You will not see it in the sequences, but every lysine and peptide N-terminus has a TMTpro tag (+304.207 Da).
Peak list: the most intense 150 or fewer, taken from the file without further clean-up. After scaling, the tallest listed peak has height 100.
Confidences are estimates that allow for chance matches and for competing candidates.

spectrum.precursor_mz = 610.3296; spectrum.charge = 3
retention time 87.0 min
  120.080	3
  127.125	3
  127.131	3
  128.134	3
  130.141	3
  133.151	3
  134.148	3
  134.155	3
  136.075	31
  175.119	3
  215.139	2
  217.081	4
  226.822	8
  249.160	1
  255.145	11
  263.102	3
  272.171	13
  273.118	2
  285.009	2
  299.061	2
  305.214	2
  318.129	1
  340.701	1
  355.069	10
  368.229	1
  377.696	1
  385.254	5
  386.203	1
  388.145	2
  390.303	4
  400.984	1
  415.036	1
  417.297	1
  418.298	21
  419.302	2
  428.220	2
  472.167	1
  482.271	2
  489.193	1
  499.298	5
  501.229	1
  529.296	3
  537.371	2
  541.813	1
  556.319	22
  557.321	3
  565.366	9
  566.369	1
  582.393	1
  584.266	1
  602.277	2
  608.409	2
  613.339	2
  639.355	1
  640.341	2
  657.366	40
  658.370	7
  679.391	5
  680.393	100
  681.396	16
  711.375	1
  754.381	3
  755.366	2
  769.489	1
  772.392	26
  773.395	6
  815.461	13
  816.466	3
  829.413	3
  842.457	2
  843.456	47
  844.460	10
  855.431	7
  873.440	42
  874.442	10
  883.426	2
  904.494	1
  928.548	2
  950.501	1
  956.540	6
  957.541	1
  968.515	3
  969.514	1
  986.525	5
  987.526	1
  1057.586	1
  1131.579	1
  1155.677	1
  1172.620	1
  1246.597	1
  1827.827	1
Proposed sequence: LFDYLTDTGNLPR, probability 99%
Modified residues: only the fixed ones | Chemical formula: C77[13C]7H130N18[15N]2O25 | Calculated monoisotopic mass: 1827.9692 Da | Intensity explained: 90% | Bonds covered: 12 of 12 | Measured neutral mass: 1827.967 Da | Order taken from the database: none
Assignments: 120.080 Imm-F | 127.125 reporter | 127.131 reporter | 128.134 reporter | 130.141 reporter | 133.151 reporter | 134.148 reporter | 134.155 reporter | 136.075 Imm-Y | 175.119 y1 | 215.139 internal LT | 217.081 internal TD | 255.145 y2-NH3 | 263.102 internal FD | 272.171 y2 | 273.118 internal TGN | 305.214 cleaved tag | 318.129 internal TDT | 368.229 y3-NH3 | 377.696 y7-H2O++ | 385.254 y3 | 386.203 internal TGNL | 388.145 internal DTGN | 390.303 a1 | 418.298 b1 | 419.302 b1 isotope | 428.220 y8-H2O++ | 482.271 y4-NH3 | 499.298 y4 | 537.371 a2 | 556.319 y5 | 557.321 y5 isotope | 565.366 b2 | 566.369 b2 isotope | 639.355 y6-H2O | 640.341 y6-NH3 | 657.366 y6 | 658.370 y6 isotope | 680.393 b3 | 681.396 b3 isotope | 754.381 y7-H2O | 755.366 y7-NH3 | 772.392 y7 | 773.395 y7 isotope | 815.461 a4 | 816.466 a4 isotope | 843.456 b4 | 844.460 b4 isotope | 855.431 y8-H2O | 873.440 y8 | 874.442 y8 isotope | 928.548 a5 | 956.540 b5 | 957.541 b5 isotope | 968.515 y9-H2O | 969.514 y9-H2O isotope | 986.525 y9 | 987.526 y9 isotope | 1057.586 b6 | 1131.579 y10-H2O | 1172.620 b7 | 1246.597 y11-H2O

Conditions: Protein digestion was performed with trypsin. The measurements were made on Orbitrap Fusion Lumos.